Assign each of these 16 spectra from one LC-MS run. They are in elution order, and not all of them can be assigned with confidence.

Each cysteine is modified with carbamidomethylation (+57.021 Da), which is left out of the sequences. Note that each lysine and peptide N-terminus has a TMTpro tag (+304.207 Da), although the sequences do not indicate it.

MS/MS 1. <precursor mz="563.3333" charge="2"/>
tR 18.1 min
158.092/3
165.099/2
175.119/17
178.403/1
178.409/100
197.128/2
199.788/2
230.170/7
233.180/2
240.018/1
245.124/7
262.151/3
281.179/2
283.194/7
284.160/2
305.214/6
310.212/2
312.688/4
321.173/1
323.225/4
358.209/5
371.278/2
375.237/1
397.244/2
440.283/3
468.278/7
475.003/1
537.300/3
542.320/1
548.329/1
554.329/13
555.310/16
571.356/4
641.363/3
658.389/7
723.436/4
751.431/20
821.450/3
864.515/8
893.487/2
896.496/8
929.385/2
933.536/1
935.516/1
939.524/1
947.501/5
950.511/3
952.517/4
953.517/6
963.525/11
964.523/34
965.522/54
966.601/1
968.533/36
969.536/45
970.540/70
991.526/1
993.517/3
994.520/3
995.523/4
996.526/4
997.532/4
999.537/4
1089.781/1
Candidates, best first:
1. YSPVLSR (0.98)
Cleavages seen: 5 of 6
Measured neutral mass: 1124.652 Da
Peak identities: 158.092: y1-NH3, 175.119: y1, 245.124: y2-NH3, 262.151: y2, 284.160: internal SPV, 305.214: cleaved tag, 310.212: internal PVL, 358.209: y3-NH3, 375.237: y3, 397.244: internal SPVL, 440.283: a1, 468.278: b1, 537.300: b2-H2O, 554.329: prec-H2O++, 555.310: b2, 571.356: y5, 641.363: y6-NH3, 658.389: y6, 723.436: a4, 751.431: b4, 864.515: b5, 933.536: b6-H2O

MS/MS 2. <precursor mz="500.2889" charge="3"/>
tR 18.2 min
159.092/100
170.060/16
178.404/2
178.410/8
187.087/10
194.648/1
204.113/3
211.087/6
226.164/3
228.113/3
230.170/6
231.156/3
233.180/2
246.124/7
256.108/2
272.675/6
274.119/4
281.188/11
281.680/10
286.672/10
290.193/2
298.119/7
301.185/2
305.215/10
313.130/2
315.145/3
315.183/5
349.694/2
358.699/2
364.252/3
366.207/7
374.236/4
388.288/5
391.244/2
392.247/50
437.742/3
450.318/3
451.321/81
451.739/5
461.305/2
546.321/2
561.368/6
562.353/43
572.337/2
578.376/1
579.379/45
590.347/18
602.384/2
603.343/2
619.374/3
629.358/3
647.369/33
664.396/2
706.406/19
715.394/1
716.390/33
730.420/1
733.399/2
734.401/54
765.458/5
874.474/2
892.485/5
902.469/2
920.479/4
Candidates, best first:
1. SPTGSWQK (0.99)
Cleavages seen: 6 of 7
Measured neutral mass: 1497.845 Da
Peak identities: 159.092: immonium W, 226.164: y1++, 246.124: internal SW-CO, 256.108: internal SW-H2O, 274.119: internal SW, 281.680: y2-NH3++, 290.193: y2++, 305.215: cleaved tag, 315.145: internal WQ, 364.252: a1, 392.247: b1, 451.321: y1, 461.305: a2, 561.368: y2-H2O, 562.353: a3, 572.337: b3-H2O, 579.379: y2, 590.347: b3, 619.374: a4, 629.358: b4-H2O, 647.369: b4, 706.406: a5, 716.390: b5-H2O, 734.401: b5, 765.458: y3, 892.485: y5-NH3, 902.469: b6-H2O, 920.479: b6

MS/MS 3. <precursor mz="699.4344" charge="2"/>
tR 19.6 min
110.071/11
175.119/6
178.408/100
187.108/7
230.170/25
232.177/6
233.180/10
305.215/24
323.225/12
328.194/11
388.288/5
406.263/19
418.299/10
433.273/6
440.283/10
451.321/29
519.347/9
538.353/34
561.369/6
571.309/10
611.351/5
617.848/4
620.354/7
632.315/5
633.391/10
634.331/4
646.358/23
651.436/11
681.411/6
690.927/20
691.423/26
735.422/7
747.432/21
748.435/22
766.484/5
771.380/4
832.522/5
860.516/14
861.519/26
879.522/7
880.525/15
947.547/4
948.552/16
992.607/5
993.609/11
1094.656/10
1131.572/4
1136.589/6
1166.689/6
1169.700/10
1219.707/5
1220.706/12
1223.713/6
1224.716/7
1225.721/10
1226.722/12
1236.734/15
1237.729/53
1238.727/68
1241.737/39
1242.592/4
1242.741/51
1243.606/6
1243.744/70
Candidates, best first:
1. TVQNLSK (0.60)
2. TIGGNVTK (0.30)
More than one peptide fits the precursor and some of the fragments.
Measured neutral mass: 1396.854 Da
Peak identities for the first candidate: 305.215: cleaved tag, 406.263: b1, 451.321: y1, 538.353: y2, 633.391: b3, 651.436: y3, 690.927: prec-NH3++, 691.423: prec-NH3++ isotope, 747.432: b4, 832.522: a5, 860.516: b5, 947.547: b6, 992.607: y6

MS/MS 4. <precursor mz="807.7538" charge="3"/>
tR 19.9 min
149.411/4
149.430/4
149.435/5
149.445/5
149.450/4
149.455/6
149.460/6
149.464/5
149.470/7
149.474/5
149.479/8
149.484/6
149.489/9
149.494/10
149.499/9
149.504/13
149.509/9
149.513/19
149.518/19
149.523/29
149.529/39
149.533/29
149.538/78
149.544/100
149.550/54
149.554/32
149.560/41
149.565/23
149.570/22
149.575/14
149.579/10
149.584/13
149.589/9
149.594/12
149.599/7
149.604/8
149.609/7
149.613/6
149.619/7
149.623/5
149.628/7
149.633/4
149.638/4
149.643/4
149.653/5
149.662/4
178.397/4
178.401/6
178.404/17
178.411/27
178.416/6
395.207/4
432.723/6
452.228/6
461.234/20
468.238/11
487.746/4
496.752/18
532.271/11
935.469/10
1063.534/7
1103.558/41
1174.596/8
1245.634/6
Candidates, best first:
1. ADSGTAGGAALAAPAPGPGSGGPGPR (0.60)
Measured neutral mass: 2420.240 Da
Peak identities: 468.238: y11++, 935.469: y11, 1063.534: b10, 1103.558: y13, 1174.596: y14, 1245.634: y15

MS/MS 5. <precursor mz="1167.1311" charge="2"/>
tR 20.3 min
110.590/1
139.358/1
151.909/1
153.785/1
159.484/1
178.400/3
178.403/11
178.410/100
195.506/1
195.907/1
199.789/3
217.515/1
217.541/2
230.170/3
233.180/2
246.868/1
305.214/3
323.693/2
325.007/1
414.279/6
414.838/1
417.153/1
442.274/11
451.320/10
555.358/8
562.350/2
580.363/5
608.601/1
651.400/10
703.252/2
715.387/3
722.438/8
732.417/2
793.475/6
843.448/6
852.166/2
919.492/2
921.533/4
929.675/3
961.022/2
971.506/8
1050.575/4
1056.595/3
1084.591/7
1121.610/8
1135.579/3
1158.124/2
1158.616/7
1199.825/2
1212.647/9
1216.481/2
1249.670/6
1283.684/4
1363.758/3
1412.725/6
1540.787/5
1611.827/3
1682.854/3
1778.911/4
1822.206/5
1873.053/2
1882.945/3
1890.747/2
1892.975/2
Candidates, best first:
1. HLCQQLQAEQAAAEK (0.99)
Cleavages seen: 14 of 14
Measured neutral mass: 2332.248 Da
Peak identities: 305.214: cleaved tag, 414.279: a1, 417.153: internal CQQ, 442.274: b1, 451.320: y1, 555.358: b2, 562.350: y2-H2O, 580.363: y2, 651.400: y3, 715.387: b3, 722.438: y4, 793.475: y5, 843.448: b4, 921.533: y6, 971.506: b5, 1050.575: y7, 1056.595: a6, 1084.591: b6, 1121.610: y8, 1158.124: prec-H2O++, 1158.616: prec-NH3++, 1212.647: b7, 1249.670: y9, 1283.684: b8, 1412.725: b9, 1540.787: b10, 1611.827: b11, 1682.854: b12, 1778.911: y13, 1882.945: b14

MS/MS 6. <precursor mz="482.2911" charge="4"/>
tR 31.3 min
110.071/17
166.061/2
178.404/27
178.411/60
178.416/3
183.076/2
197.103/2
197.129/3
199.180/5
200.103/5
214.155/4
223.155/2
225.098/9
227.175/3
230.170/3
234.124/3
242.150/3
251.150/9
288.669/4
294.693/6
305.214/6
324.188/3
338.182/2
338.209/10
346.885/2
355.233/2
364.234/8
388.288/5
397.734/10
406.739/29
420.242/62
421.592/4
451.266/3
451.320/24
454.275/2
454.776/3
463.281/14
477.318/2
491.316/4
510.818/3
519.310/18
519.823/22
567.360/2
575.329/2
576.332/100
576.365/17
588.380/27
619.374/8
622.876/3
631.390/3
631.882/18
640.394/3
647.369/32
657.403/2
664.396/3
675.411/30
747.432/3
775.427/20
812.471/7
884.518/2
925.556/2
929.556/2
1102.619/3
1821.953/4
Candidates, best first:
1. DVGAQILLHSHK (0.99)
Cleavages seen: 11 of 11
Measured neutral mass: 1925.135 Da
Peak identities: 110.071: immonium H, 197.103: internal HS-CO, 199.180: internal IL-CO, 200.103: internal AQ, 214.155: internal QI-CO, 223.155: internal LH-CO, 225.098: internal HS, 227.175: internal IL, 242.150: internal QI, 251.150: internal LH, 294.693: y2++, 305.214: cleaved tag, 338.182: internal LHS, 338.209: y3++, 346.885: y6+++, 355.233: internal QIL, 364.234: internal LLH, 397.734: y4-H2O++, 406.739: y4++, 420.242: b1, 451.266: internal LLHS, 451.320: y1, 454.275: y5-H2O++, 463.281: y5++, 477.318: internal ILLH, 491.316: a2, 510.818: y6-H2O++, 519.310: b2, 519.823: y6++, 567.360: y7-H2O++, 576.332: b3, 576.365: y7++, 588.380: y2, 619.374: a4, 631.390: y8-H2O++, 631.882: y8-NH3++, 640.394: y8++, 647.369: b4, 657.403: y3-H2O, 675.411: y3, 747.432: a5, 775.427: b5, 812.471: y4, 925.556: y5

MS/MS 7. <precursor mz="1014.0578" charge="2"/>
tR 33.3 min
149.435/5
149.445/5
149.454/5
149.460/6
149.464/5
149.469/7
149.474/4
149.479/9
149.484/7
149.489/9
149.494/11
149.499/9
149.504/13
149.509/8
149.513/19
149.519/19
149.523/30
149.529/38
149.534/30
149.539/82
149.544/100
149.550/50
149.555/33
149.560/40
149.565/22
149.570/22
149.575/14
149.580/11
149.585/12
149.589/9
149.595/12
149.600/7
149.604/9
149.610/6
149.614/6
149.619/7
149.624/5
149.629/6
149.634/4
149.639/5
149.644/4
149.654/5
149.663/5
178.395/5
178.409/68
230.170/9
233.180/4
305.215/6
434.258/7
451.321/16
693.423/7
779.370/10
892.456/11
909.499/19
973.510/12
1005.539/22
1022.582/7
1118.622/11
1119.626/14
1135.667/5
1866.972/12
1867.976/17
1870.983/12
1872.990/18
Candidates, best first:
1. ECGQLLISENQK (0.90)
Cleavages seen: 7 of 11
Measured neutral mass: 2026.101 Da
Peak identities: 305.215: cleaved tag, 434.258: b1, 451.321: y1, 693.423: y3, 779.370: b4, 892.456: b5, 909.499: y5, 1005.539: b6, 1022.582: y6, 1118.622: b7, 1119.626: b7 isotope, 1135.667: y7

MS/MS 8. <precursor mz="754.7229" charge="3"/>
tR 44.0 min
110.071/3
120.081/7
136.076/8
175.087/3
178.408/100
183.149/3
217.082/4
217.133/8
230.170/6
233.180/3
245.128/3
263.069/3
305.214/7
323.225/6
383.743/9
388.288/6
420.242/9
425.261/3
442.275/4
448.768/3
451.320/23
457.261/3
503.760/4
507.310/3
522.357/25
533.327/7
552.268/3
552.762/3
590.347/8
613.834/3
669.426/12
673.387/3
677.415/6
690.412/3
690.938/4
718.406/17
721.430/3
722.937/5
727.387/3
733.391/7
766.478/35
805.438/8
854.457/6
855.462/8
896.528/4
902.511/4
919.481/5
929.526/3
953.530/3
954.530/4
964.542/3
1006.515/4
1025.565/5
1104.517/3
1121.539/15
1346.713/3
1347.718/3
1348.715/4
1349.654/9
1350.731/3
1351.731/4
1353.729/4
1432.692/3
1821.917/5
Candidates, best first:
1. DLGQSNSDLDM(+15.99)PFAK (0.99)
Cleavages seen: 13 of 14
Measured neutral mass: 2261.147 Da
Peak identities: 120.081: immonium F, 217.133: internal PF-CO, 245.128: internal PF, 263.069: internal DM(+15.99), 305.214: cleaved tag, 383.743: y4++, 420.242: b1, 425.261: y5-CH4SO++, 451.320: y1, 457.261: y5++, 522.357: y2, 533.327: b2, 590.347: b3, 669.426: y3, 690.412: a4, 718.406: b4, 733.391: prec-CH4SO+++, 766.478: y4, 805.438: b5, 919.481: b6, 964.542: y6-CH4SO, 1006.515: b7, 1104.517: b8-NH3, 1121.539: b8, 1349.654: b10, 1432.692: b11-CH4SO

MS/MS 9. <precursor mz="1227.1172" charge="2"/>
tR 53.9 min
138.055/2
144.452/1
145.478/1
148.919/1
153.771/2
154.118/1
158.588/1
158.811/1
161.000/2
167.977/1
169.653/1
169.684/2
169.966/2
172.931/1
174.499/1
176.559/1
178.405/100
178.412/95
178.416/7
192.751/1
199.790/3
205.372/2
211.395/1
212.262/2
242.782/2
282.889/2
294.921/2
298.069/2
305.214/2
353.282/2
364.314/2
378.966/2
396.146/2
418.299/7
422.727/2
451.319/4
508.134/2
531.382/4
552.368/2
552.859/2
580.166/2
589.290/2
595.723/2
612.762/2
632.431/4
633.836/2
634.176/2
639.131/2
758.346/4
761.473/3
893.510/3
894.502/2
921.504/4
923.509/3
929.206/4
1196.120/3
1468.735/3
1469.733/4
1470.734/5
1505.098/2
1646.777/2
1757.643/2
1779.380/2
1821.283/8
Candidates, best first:
1. LLTECPPMM(+15.99)DTEYTK (0.50)
2. LLTECPPM(+15.99)MDTEYTK (0.40)
Positional isomers that this scan does not fully resolve.
Measured neutral mass: 2452.220 Da
Peak identities for the first candidate: 305.214: cleaved tag, 418.299: b1, 451.319: y1, 531.382: b2, 552.368: y2, 632.431: b3, 761.473: b4, 893.510: a5, 921.504: b5, 1468.735: y10-CH4SO, 1469.733: y10-CH4SO isotope, 1470.734: y10-CH4SO 2nd isotope

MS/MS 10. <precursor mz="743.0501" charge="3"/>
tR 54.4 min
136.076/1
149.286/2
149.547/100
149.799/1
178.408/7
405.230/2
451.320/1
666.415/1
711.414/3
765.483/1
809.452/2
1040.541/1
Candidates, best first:
1. FITVCDYTNPCTK (0.90)
Cleavages seen: 5 of 12
Measured neutral mass: 2226.128 Da
Peak identities: 136.076: immonium Y, 405.230: y4++, 451.320: y1, 666.415: b3, 765.483: b4, 809.452: y4, 1040.541: b6

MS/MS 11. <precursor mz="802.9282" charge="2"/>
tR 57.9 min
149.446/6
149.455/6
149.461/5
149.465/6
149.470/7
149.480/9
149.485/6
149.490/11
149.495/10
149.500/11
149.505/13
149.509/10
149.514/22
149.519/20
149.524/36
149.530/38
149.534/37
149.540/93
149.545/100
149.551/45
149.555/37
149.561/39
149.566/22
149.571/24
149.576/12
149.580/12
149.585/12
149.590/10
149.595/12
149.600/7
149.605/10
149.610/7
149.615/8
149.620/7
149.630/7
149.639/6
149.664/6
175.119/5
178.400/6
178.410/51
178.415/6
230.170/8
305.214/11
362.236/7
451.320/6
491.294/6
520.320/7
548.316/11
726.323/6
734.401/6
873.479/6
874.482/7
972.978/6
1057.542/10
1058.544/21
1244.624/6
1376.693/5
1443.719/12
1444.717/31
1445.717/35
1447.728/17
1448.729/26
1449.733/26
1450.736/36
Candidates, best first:
1. GWPEVWAGSVGR (0.90)
Cleavages seen: 4 of 11
Measured neutral mass: 1603.842 Da
Peak identities: 175.119: y1, 305.214: cleaved tag, 362.236: b1, 520.320: a2, 548.316: b2, 873.479: b5, 1057.542: y10

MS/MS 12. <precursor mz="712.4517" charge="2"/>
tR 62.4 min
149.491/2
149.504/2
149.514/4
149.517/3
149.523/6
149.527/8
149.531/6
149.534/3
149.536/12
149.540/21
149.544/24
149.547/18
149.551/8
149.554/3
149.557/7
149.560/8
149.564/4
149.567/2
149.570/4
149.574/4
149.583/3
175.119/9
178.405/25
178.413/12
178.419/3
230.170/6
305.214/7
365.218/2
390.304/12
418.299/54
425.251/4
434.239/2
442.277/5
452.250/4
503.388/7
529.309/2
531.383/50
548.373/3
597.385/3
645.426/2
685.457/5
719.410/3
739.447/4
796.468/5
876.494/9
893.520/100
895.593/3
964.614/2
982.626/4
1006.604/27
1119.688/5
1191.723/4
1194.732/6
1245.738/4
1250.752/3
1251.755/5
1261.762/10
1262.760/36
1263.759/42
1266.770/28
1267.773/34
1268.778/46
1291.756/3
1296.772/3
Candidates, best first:
1. LIPGPLSPVAR (0.99)
Cleavages seen: 7 of 10
Measured neutral mass: 1422.889 Da
Peak identities: 175.119: y1, 305.214: cleaved tag, 365.218: internal IPGP, 390.304: a1, 418.299: b1, 425.251: y4-NH3, 442.277: y4, 452.250: internal PGPLS, 503.388: a2, 529.309: y5, 531.383: b2, 685.457: b4, 739.447: y7, 796.468: y8, 876.494: y9-NH3, 893.520: y9, 895.593: b6, 964.614: b7-H2O, 982.626: b7, 1006.604: y10

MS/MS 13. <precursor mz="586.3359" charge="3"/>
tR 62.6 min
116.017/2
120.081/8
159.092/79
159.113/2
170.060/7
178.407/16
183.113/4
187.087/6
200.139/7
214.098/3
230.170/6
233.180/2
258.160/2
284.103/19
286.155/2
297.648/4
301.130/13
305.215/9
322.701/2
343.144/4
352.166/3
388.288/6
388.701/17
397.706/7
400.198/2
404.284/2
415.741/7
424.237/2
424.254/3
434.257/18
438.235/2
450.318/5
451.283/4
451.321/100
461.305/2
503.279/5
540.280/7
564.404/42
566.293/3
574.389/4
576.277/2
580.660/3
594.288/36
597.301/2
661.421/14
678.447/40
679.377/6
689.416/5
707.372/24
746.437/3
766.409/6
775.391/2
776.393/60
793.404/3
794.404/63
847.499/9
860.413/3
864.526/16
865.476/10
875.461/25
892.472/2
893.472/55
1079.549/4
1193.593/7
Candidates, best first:
1. ECLSVWNIK (0.99)
Cleavages seen: 8 of 8
Measured neutral mass: 1755.986 Da
Peak identities: 159.092: immonium W, 258.160: internal VW-CO, 286.155: internal VW, 301.130: internal WN, 305.215: cleaved tag, 400.198: internal VWN, 424.254: y4-NH3++, 434.257: b1, 451.321: y1, 564.404: y2, 566.293: a2, 576.277: b2-H2O, 580.660: prec-NH3+++, 594.288: b2, 661.421: y3-NH3, 678.447: y3, 679.377: a3, 707.372: b3, 766.409: a4, 776.393: b4-H2O, 794.404: b4, 847.499: y4-NH3, 864.526: y4, 865.476: a5, 875.461: b5-H2O, 893.472: b5, 1079.549: b6, 1193.593: b7

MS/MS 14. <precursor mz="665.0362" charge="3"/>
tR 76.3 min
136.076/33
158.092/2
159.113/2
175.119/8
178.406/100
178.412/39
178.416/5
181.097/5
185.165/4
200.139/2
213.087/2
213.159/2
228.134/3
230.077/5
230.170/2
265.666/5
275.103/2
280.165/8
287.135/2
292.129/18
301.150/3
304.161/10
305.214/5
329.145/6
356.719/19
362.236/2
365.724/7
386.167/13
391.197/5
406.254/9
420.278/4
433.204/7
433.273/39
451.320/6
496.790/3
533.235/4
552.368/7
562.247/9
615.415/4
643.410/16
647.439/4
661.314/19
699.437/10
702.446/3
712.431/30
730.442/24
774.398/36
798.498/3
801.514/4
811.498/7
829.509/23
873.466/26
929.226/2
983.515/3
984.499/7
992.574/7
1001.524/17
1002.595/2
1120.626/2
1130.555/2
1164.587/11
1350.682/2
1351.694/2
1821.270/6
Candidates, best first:
1. GAPISVYQVIVEEER (0.99)
Cleavages seen: 13 of 14
Measured neutral mass: 1992.087 Da
Peak identities: 136.076: immonium Y, 158.092: y1-NH3, 175.119: y1, 185.165: internal VI-CO, 200.139: internal QV-CO, 213.159: internal VI, 228.134: internal QV, 287.135: y2-NH3, 292.129: internal YQ, 304.161: y2, 305.214: cleaved tag, 362.236: b1, 391.197: internal VYQ, 433.204: y3, 433.273: b2, 562.247: y4, 615.415: a4, 643.410: b4, 661.314: y5, 702.446: a5, 712.431: b5-H2O, 730.442: b5, 774.398: y6, 801.514: a6, 811.498: b6-H2O, 829.509: b6, 873.466: y7, 983.515: y8-H2O, 984.499: y8-NH3, 992.574: b7, 1001.524: y8, 1120.626: b8, 1164.587: y9, 1350.682: y11, 1351.694: y11 isotope

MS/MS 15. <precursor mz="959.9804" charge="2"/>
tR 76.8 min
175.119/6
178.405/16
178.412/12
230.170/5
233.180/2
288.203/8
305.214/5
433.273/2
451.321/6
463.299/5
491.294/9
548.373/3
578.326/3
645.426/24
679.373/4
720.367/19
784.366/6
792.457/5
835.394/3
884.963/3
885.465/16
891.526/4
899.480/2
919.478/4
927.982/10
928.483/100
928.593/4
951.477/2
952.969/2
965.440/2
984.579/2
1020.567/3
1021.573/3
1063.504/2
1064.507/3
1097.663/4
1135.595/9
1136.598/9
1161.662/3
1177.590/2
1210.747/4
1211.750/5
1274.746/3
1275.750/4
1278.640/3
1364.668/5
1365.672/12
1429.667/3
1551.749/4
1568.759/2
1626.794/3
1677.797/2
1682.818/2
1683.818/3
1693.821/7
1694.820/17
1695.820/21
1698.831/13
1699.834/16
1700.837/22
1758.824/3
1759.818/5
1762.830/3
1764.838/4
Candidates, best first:
1. WSTLVEDYGM(+15.99)ELR (0.90)
Cleavages seen: 9 of 12
Measured neutral mass: 1917.946 Da
Peak identities: 175.119: y1, 288.203: y2, 305.214: cleaved tag, 463.299: a1, 491.294: b1, 578.326: b2, 679.373: b3, 720.367: y6-CH4SO, 784.366: y6, 792.457: b4, 835.394: y7-CH4SO, 891.526: b5, 927.982: prec-CH4SO++, 1020.567: b6, 1021.573: b6 isotope, 1063.504: y9-CH4SO, 1135.595: b7, 1136.598: b7 isotope, 1364.668: y12-CH4SO

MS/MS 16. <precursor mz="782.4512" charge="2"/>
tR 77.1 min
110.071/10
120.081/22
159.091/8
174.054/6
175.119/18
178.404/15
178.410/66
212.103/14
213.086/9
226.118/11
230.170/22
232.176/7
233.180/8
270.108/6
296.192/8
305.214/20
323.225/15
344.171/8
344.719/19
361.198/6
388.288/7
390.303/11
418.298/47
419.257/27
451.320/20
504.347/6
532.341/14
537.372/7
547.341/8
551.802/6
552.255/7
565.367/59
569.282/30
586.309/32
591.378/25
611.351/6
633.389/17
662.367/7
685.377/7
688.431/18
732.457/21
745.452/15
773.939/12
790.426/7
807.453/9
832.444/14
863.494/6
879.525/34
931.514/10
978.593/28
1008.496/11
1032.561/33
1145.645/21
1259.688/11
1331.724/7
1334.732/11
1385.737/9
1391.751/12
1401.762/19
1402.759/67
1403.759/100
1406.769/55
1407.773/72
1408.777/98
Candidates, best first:
1. NITVFVPQWR (0.99)
Cleavages seen: 8 of 9
Measured neutral mass: 1562.888 Da
Peak identities: 120.081: immonium F, 159.091: immonium W, 175.119: y1, 305.214: cleaved tag, 344.171: y2-NH3, 361.198: y2, 419.257: b1, 504.347: a2, 532.341: b2, 569.282: y4-NH3, 586.309: y4, 633.389: b3, 685.377: y5, 732.457: b4, 773.939: prec-NH3++, 832.444: y6, 879.525: b5, 931.514: y7, 978.593: b6, 1032.561: y8, 1145.645: y9

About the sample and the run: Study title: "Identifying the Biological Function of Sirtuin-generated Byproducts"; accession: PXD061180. Sample organism: Homo sapiens. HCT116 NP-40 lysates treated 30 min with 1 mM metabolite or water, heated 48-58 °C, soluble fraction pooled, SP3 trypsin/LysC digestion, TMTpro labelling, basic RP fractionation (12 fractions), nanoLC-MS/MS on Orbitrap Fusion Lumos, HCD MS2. The sample: strain: HCT116; material: cell lysate; extract: soluble fraction after 48-58 °C heat gradient; multiplexed treatments: water control, O-acetyl-ADP-ribose, ADP-ribose, nicotinamide, NAD, AMP (1 mM each). The protease here was trypsin. The spectra come from Orbitrap Fusion Lumos, and fragmentation was by HCD.